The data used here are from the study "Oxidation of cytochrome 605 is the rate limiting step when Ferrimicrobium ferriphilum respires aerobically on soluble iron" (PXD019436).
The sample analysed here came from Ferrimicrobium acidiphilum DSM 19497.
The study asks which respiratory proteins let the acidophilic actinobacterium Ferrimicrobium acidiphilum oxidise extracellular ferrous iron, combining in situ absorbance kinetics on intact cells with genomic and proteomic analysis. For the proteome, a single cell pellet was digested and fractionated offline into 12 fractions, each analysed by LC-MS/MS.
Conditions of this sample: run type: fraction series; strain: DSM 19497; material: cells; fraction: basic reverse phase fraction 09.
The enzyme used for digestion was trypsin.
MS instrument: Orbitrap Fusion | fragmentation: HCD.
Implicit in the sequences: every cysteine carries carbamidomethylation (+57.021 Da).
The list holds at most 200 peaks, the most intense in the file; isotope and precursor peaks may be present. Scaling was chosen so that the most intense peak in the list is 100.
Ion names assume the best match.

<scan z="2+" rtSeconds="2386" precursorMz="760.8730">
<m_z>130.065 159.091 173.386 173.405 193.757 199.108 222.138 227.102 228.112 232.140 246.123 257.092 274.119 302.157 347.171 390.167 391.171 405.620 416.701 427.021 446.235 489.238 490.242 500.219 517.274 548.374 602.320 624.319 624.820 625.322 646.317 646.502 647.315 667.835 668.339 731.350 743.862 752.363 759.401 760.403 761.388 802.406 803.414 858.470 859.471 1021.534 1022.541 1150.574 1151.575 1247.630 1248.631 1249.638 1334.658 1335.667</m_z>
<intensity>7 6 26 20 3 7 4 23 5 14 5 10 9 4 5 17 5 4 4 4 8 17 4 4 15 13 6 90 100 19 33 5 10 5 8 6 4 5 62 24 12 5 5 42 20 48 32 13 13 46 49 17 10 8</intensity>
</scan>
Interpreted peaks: 232.140 -> y2, 347.171 -> y3, 446.235 -> y4, 517.274 -> y5, 646.317 -> y6, 858.470 -> y8, 1021.534 -> y9, 1150.574 -> y10, 1247.630 -> y11, 624.319 -> y11++, 1334.658 -> y12, 667.835 -> y12++, 274.119 -> b2, 500.219 -> b4, 246.123 -> a2, 752.363 -> parent-NH3++, 199.108 -> internal PE-CO, 227.102 -> internal PE, 390.167 -> internal PEY, 489.238 -> internal PEYV, 602.320 -> internal PEYVI, 159.091 -> imm. W, 391.171 -> internal PEY isotope, 490.242 -> internal PEYV isotope, 624.820 -> y11++ isotope, 625.322 -> y11++ 2nd isotope, 647.315 -> y6 isotope, 668.339 -> y12++ isotope, 859.471 -> y8 isotope, 1022.541 -> y9 isotope, 1151.575 -> y10 isotope, 1248.631 -> y11 isotope, 1249.638 -> y11 2nd isotope, 1335.667 -> y12 isotope
Candidates, best first: {"WSPEYVIEAVDGR": "99%"}
Modifications: none
Chemical formula: C69H101N17O22
Theoretical neutral mass: 1519.7307 Da
Error: +0.5 ppm
Matched intensity: 76%
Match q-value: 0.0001
Source protein: tRNA pseudouridine synthase A (truA, A0A0D8FX01)
Observed mass: 1519.731 Da